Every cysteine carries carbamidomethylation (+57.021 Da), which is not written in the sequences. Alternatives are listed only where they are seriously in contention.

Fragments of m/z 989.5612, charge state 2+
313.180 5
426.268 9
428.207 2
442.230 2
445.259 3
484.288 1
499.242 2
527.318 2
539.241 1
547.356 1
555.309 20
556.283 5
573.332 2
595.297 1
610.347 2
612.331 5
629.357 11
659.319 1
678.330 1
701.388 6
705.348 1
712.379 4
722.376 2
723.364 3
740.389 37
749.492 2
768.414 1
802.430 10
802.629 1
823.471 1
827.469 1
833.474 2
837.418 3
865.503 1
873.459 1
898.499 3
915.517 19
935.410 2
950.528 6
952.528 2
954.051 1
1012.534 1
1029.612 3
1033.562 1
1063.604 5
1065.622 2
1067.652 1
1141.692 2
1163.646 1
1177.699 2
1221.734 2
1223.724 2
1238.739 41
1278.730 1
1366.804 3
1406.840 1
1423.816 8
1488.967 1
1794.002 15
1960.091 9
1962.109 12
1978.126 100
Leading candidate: AIQIEGQPIILTGAQAINK 99%
Chemical formula: C88H152N24O27; Mass error: -9.1 ppm; Matched intensity: 76%; Taxon: Periconia digitata; Observed mass: 1977.108 Da; Order not shown by the fragments: G13-A14, Q15-K19
Interpreted peaks: {"precursor": 1978.13, "y12": 1238.74, "b7": 740.39, "b5": 555.31, "y9": 915.52, "y17": 1794.00, "y8": 802.43, "b4": 426.27, "y14": 1423.82, "y7": 701.39, "b9": 950.53, "b6": 612.33, "b10": 1063.60, "y13": 1366.80, "b7-NH3": 723.36, "y9-NH3": 898.50, "y16^2+": 833.47, "y11": 1141.69, "a5": 527.32, "y5": 573.33, "b7-H2O": 722.38, "y18^2+": 954.05, "y15-NH3^2+": 768.41}

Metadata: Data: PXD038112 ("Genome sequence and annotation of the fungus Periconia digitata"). The sample was taken from Periconia digitata. Recorded for this sample: strain: Y3 (CNCM I-4278); material: mycelium. Proteins were cut into peptides with trypsin. The spectra were recorded on timsTOF Pro.